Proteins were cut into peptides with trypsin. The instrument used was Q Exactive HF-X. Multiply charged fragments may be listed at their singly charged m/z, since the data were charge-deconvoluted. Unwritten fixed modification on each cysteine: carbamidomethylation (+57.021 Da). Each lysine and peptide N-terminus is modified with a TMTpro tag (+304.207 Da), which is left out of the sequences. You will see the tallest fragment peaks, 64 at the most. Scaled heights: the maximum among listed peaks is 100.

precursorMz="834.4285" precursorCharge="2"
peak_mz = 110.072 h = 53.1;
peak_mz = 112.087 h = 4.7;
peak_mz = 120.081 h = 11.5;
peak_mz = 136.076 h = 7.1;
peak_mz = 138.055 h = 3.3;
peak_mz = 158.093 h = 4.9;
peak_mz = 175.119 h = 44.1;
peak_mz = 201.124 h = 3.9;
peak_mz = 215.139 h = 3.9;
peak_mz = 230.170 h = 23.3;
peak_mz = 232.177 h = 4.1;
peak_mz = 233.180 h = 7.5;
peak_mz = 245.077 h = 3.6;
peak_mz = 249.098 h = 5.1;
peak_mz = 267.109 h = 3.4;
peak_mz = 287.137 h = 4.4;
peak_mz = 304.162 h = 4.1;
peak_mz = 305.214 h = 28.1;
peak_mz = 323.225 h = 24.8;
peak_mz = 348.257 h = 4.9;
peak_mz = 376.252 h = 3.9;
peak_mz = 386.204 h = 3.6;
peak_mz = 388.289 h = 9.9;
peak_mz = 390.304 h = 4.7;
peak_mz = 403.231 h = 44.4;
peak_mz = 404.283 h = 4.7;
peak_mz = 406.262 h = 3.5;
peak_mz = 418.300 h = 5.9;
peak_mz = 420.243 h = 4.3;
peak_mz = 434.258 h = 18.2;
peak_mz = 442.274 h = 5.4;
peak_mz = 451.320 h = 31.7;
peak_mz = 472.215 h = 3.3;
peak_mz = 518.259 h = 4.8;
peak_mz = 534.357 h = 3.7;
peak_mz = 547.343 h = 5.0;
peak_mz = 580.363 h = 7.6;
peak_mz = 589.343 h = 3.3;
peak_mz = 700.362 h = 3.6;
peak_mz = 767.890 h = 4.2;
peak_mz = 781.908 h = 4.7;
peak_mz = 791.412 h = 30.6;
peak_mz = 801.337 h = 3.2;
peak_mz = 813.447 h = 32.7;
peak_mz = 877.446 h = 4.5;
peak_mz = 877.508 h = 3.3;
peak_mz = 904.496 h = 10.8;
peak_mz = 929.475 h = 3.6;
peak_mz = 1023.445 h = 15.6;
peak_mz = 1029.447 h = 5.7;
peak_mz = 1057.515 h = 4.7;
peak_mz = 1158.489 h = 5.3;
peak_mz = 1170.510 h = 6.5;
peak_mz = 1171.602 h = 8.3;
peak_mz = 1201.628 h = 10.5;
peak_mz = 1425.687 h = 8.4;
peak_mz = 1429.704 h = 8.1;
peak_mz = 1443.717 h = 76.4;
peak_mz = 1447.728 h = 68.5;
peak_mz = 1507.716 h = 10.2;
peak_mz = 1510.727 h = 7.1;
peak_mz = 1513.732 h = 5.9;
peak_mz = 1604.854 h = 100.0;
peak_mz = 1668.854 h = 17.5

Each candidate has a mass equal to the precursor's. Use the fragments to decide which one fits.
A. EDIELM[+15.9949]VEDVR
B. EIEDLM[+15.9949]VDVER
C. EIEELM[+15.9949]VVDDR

EIEDLM[+15.9949]VDVER, choice B. Number of matched b and y ions: 6 for A, 9 for B and 3 for C.

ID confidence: 99%
Peak annotations: [(112.09, "R-17 immonium"), (158.09, "y(1)-17"), (175.12, "y(1)"), (287.14, "y(2)-17"), (304.16, "y(2)"), (305.21, "intact tag"), (386.20, "y(3)-17"), (403.23, "y(3)"), (406.26, "a(1)"), (434.26, "b(1)"), (518.26, "y(4)"), (547.34, "b(2)"), (700.36, "y(6)-64"), (791.41, "b(4)"), (813.45, "y(7)-64"), (877.45, "y(7)"), (904.50, "b(5)"), (1057.52, "y(9)-64"), (1201.63, "b(8)-64")]